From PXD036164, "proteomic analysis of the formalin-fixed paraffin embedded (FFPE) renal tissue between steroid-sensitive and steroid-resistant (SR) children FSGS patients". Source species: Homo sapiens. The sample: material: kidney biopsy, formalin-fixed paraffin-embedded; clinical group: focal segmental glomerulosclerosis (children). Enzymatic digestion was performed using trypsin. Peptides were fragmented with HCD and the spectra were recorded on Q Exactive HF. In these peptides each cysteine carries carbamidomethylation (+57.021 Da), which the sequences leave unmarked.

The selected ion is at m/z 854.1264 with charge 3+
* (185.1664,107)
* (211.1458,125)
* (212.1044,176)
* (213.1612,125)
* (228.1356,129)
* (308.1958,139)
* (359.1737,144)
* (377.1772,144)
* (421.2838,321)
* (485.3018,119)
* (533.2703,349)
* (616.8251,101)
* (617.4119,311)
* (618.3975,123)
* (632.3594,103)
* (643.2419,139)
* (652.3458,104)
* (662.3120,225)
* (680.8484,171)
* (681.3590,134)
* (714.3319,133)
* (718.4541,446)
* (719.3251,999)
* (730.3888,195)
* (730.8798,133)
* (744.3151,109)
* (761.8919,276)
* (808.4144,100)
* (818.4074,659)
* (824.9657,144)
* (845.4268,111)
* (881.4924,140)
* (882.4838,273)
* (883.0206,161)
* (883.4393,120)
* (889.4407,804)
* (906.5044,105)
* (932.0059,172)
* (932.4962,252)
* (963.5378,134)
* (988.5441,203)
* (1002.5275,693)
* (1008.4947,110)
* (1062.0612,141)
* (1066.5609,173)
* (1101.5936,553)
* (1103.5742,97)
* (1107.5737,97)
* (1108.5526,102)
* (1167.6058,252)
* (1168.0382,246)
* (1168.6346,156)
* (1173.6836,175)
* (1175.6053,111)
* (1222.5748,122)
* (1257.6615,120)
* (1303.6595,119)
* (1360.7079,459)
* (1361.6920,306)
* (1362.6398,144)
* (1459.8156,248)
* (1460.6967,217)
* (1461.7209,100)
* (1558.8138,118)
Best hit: unidentified
Neutral mass: 2559.357 Da